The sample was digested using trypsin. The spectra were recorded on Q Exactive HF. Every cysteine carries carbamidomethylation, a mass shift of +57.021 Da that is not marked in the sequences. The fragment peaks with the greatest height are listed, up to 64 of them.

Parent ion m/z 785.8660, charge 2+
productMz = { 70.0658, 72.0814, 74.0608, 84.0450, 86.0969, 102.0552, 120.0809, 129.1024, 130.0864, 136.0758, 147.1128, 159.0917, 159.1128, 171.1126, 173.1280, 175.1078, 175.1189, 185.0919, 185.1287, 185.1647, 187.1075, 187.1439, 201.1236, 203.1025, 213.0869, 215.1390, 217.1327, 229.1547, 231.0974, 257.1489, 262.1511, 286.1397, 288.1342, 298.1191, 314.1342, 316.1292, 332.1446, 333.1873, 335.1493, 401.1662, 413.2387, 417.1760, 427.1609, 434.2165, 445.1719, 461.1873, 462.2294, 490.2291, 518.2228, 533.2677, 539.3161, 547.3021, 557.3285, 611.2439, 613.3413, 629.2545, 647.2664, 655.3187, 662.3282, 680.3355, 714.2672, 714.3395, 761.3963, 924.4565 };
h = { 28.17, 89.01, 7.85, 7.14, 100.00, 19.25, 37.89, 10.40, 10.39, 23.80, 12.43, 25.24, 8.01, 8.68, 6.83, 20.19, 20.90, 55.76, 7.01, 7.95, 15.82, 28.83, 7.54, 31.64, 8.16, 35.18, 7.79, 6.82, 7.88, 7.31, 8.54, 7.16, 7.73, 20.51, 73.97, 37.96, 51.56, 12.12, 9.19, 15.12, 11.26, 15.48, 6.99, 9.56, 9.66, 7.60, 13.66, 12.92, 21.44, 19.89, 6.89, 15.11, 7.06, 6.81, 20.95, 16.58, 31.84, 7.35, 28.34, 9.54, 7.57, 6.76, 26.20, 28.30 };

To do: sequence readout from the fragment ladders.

The precursor appears at m/z 785.8660 with charge 2+; its neutral mass is 1569.717 Da.

y series, read from the C-terminus, starting from water plus a proton (19.018):
y1 175.1189: +156.1011 = R
y2 262.1511: +87.0322 = S
y3 333.1873: +71.0362 = A
y4 462.2294: +129.0421 = E
y5 533.2677: +71.0383 = A
y6 680.3355: +147.0678 = F
y8 924.4565: +244.1210 = possibly F + P, or L/I + M
Last y ion to MH+: 646.27 = an unassigned stretch

b series, N-terminal end first, starting from the mass of a proton (1.007):
b2 203.1025: +202.0952 = possibly A + M, or T + T
b3 332.1446: +129.0421 = E
b4 518.2228: +186.0782 = W
b5 647.2664: +129.0436 = E

Putting the steps together: [gap 202.0952]EWE[gap 244.1210]FAEASR. This is not a full sequence.

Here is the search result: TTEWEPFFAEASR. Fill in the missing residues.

202.0952 Da is TT, whose residues add up to 202.095.
244.1210 Da is PF, whose residues add up to 244.121.
The whole peptide comes to 1569.710 Da, against 1569.717 measured.

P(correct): 0.99
Fragment annotation:
  70.0658 imm P
  74.0608 a1
  84.0450 imm E-H2O
  102.0552 imm E
  120.0809 imm F
  159.0917 imm W
  175.1078 a2
  175.1189 y1
  185.0919 b2-H2O
  203.1025 b2
  213.0869 internal TE-H2O
  231.0974 internal TE
  262.1511 y2
  288.1342 internal EW-CO
  298.1191 internal EW-H2O
  314.1342 b3-H2O
  316.1292 internal EW
  332.1446 b3
  333.1873 y3
  417.1760 internal TEW
  427.1609 internal EWE-H2O
  445.1719 internal EWE
  462.2294 y4
  490.2291 a4
  518.2228 b4
  533.2677 y5
  629.2545 b5-H2O
  647.2664 b5
  662.3282 y6-H2O
  680.3355 y6
  924.4565 y8